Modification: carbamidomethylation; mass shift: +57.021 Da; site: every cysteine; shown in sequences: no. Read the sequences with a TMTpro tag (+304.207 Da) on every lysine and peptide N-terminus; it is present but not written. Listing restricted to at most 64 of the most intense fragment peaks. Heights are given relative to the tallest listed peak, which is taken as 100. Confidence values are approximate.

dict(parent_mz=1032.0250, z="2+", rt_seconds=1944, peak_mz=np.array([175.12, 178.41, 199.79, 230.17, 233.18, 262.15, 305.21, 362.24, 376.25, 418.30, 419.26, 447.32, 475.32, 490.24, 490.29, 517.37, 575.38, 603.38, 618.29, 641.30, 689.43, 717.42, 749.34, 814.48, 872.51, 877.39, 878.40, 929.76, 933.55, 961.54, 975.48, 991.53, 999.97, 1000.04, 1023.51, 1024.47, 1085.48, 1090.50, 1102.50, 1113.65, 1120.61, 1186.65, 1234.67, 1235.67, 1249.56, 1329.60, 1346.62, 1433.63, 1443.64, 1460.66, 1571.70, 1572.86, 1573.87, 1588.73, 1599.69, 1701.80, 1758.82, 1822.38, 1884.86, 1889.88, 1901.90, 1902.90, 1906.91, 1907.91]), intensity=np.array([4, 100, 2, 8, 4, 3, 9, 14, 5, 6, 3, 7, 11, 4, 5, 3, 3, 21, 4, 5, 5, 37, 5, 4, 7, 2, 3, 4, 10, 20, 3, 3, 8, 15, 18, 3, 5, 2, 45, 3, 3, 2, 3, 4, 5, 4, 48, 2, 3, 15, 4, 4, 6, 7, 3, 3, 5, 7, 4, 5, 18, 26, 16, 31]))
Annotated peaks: 175.12 = y1 +R; 262.15 = y2 +S; 490.24 = y4 +NN; 618.29 = y5 +Q; 749.34 = y6 +M; 877.39 = y7 +Q; 1102.50 = y9 +PQ; 1249.56 = y10 +F; 1346.62 = y11 +P; 1460.66 = y12 +N; 1588.73 = y13 +Q; 1701.80 = y14 +L; 362.24 = b1 +G; 475.32 = b2 +L; 603.38 = b3 +Q; 717.42 = b4 +N; 814.48 = b5 +P; 961.54 = b6 +F; 1186.65 = b8 +PQ; 1085.48 = y9-17; 1329.60 = y11-17; 1443.64 = y12-17; 1571.70 = y13-17; 447.32 = a2; 575.38 = a3; 689.43 = a4; 933.55 = a6; 1023.51 = parent-17^2; 305.21 = cleaved tag; 878.40 = y7 M+1
Interpretation: GLQNPFPQQMQNNSR
Confidence: 99%
Alternative assignments: none found
PTMs: only the fixed ones; Calculated monoisotopic mass: 2062.0339 Da; Intensity explained: 50%; From protein: Mitotic checkpoint serine/threonine-protein kinase BUB1 beta (BUB1B, O60566); Neutral mass: 2062.035 Da

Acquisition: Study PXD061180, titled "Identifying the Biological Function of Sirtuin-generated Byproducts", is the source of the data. Sample: Homo sapiens. Enzyme: trypsin. The measurements used Orbitrap Fusion Lumos as the mass spectrometer and HCD for fragmentation.